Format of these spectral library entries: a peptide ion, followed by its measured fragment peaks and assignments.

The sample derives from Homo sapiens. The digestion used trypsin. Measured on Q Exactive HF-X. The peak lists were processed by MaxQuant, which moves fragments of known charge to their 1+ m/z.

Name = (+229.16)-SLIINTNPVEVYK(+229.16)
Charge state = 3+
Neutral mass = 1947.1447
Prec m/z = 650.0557
m/e,relative abundance [%],Ion
102.055,2.7,imm(E)
110.071,24.0,
115.050,9.1,
120.081,30.6,
132.077,3.3,
136.076,9.4,imm(Y)
157.061,9.8,
159.092,2.8,
167.045,3.3,
169.133,13.0,
174.087,3.5,
175.119,5.6,
175.156,3.0,
183.113,2.9,
185.056,6.9,
187.144,4.1,
188.160,4.4,
197.128,8.7,
198.087,4.8,
201.123,5.3,
202.082,24.1,
215.139,2.6,
216.098,3.4,
228.134,3.7,
229.118,2.8,
230.170,51.8,intact tag
233.165,6.9,
234.124,2.6,
248.181,100.0,
275.081,3.5,
304.129,11.2,
326.172,7.1,PVE internal
332.124,2.9,
349.151,3.6,
376.276,66.9,y1+
417.213,2.8,
430.286,10.8,b2+
489.360,21.8,
505.318,3.0,
529.282,3.6,
539.339,17.6,y2+
543.370,24.0,b3+
602.444,6.2,
606.366,6.8,
638.407,8.3,y3+
656.454,13.8,b4+
717.473,3.1,
719.447,3.1,
749.440,4.0,y4-H2O+
767.450,13.1,y4+
770.498,8.0,b5+
771.411,2.5,
853.534,5.2,b6-H2O+
871.545,4.8,b6+
963.568,3.4,y6+
985.505,4.1,
985.587,6.5,b7+
985.680,5.1,
1102.651,3.7,
1231.693,2.9,
1512.942,4.7,
1586.942,2.5,
1791.083,9.4,
1947.205,16.1,
Match confidence: 0.99

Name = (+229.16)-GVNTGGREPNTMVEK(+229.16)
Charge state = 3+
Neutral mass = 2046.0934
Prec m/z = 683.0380
m/e,relative abundance [%],Ion
104.053,7.7,imm(M)
110.071,3.2,
185.092,3.4,
213.087,10.2,
216.098,3.6,
230.170,28.2,intact tag
248.181,7.0,
287.192,3.4,b1+
327.130,10.3,
344.213,3.7,
344.677,3.6,
358.265,3.0,a2+
375.273,2.7,
376.276,28.5,y1+
410.167,8.0,
428.178,4.0,
445.261,3.7,
473.329,4.0,
487.307,4.8,y2-H2O+
500.304,2.7,b3+
503.332,2.9,
504.335,19.1,
505.318,6.9,y2+
559.284,2.7,
560.288,21.9,
574.369,3.7,
575.372,31.3,
604.388,5.1,y3+
646.409,17.6,
688.348,14.2,
731.390,4.3,
735.429,3.0,y4+
747.455,4.9,
759.384,16.7,
818.421,5.3,
828.406,18.8,
845.417,4.9,
846.417,31.2,
854.470,3.0,b7-NH3+
861.500,3.0,
871.496,6.4,b7+
949.462,5.9,
959.444,6.9,
972.544,4.7,a8+
976.528,2.7,
977.457,12.2,
983.511,4.5,b8-NH3+
1000.538,2.4,b8+
1047.571,5.7,y7+
1056.552,2.5,
1072.578,8.9,
1301.701,3.2,
1443.721,3.4,b12+
1661.848,2.5,y13+
1671.833,2.6,b14+
1731.845,5.5,
1734.853,3.8,
1817.940,5.1,
1871.956,8.4,
1889.978,55.3,
1938.012,3.3,
2003.074,5.2,
2029.081,7.2,
2047.104,100.0,p+
Match confidence: 0.99

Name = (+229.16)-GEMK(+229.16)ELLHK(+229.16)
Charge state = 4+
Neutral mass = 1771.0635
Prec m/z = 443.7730
m/e,relative abundance [%],Ion
102.055,7.2,imm(E)
104.053,4.0,imm(M)
110.071,66.1,imm(H)
112.087,3.5,
120.081,27.0,
136.076,4.1,
156.077,4.9,
158.093,2.5,
173.150,2.5,
175.119,9.0,
175.157,2.6,
176.160,3.0,
186.153,2.5,
188.160,4.0,
223.156,2.6,LH-CO internal
230.171,72.0,intact tag
248.181,31.8,
251.151,4.1,LH internal
256.843,3.8,
288.203,7.6,
301.244,2.7,
313.244,4.0,
329.238,3.9,
330.271,3.5,
343.255,4.6,
345.197,3.6,
375.273,3.4,
376.276,79.6,y1+
386.260,5.4,
388.239,4.2,a2+
416.235,23.3,b2+
416.269,6.2,
427.269,3.7,
435.284,7.8,
440.276,4.4,
473.328,2.9,
487.307,3.2,K(+229.16)E internal
513.335,63.3,y2+
547.278,4.6,b3+
564.302,7.0,
626.419,7.3,y3+
645.340,6.3,
736.477,2.5,
747.409,4.4,
768.514,10.4,
796.509,19.6,
848.458,6.1,
850.466,5.0,
876.453,6.8,
876.538,18.3,a4+
878.460,7.5,
897.556,5.4,
904.533,45.2,b4+
963.535,4.4,
989.586,2.4,
1005.581,64.7,a5+
1014.597,7.1,
1033.576,100.0,b5+
1042.593,3.8,
1118.666,30.7,a6+
1146.661,25.9,b6+
1231.750,6.4,a7+
1259.744,4.8,b7+
1329.784,9.7,
Match confidence: 0.99

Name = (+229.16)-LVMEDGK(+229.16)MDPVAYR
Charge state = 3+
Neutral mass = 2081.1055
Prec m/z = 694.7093
m/e,relative abundance [%],Ion
104.053,2.9,imm(M)
110.071,10.7,
116.071,2.6,
120.081,4.5,
136.076,9.3,imm(Y)
147.076,2.6,
158.092,4.5,y1-NH3+
169.134,4.0,PV-CO internal
175.119,23.2,y1+
175.156,3.0,
188.160,4.4,
197.129,4.1,PV internal
207.113,2.7,
213.087,2.8,DP internal
226.119,2.8,
230.170,52.4,intact tag
248.181,17.0,
268.166,6.5,PVA internal
315.259,10.6,a1+
321.156,4.7,y2-NH3+
338.182,2.6,y2+
343.254,19.0,b1+
376.276,13.0,
392.193,4.2,y3-NH3+
409.219,2.6,y3+
442.323,13.1,b2+
447.313,3.1,
473.330,3.7,
529.293,3.5,
573.364,6.1,b3+
587.326,3.8,
588.314,3.8,y5-NH3+
605.341,100.0,y5+
628.337,4.3,
659.392,6.5,
661.356,10.7,DGK(+229.16)M internal
702.406,4.1,b4+
709.384,2.6,
817.433,13.5,b5+
974.575,2.9,
1036.463,4.2,
1108.561,6.2,
1135.536,4.0,
1186.682,2.6,
1231.713,6.8,b7+
1265.688,19.5,y9+
1299.766,2.5,
1320.656,22.0,
1362.751,2.7,b8+
1405.793,4.5,
1477.780,62.6,b9+
1574.832,2.5,b10+
1640.795,3.2,y12+
1645.909,2.9,a11+
1673.902,5.4,b11+
1739.864,6.1,y13+
1744.942,2.9,b12+
1767.861,6.2,
1852.948,3.5,
1861.042,2.6,
1907.971,3.9,
1924.988,31.1,
2018.174,8.2,
2082.110,47.7,p+
Match confidence: 0.99